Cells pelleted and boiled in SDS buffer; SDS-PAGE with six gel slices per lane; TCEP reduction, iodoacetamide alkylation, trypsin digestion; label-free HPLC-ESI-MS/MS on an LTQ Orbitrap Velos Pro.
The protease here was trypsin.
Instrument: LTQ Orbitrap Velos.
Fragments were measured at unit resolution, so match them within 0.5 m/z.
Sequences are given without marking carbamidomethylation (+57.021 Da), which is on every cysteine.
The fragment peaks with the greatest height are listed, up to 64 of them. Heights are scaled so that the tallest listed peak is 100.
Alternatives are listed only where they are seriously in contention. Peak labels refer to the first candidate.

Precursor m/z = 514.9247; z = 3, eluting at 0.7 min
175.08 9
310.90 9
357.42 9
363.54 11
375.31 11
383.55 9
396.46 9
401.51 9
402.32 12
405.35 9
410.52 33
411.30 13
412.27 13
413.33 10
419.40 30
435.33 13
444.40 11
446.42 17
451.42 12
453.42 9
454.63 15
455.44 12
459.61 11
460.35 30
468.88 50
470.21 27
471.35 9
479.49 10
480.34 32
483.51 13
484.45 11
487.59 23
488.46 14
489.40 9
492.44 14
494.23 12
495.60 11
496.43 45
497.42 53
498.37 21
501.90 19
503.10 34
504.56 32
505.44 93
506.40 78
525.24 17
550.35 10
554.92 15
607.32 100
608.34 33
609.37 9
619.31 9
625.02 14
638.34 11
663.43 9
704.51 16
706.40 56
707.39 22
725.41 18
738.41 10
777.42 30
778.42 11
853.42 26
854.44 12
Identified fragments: 175.08 [y1+] | 435.33 [y3+] | 550.35 [y4+] | 607.32 [y5+] | 706.40 [y6+] | 777.42 [y7+] | 453.42 [y8++] | 638.34 [b5+] | 468.88 [b8++] | 497.42 [b9++] | 554.92 [b10++] | 419.40 [b7++ or b11+++] | 608.34 [y5+ isotope] | 707.39 [y6+ isotope] | 778.42 [y7+ isotope]
Candidate: HKDEQQAVGDFIR [0.99]
Modifications: none | Elemental formula: C66H103N21O22 | Precursor mass error: -4.1 ppm | Bonds covered: 7 of 12 | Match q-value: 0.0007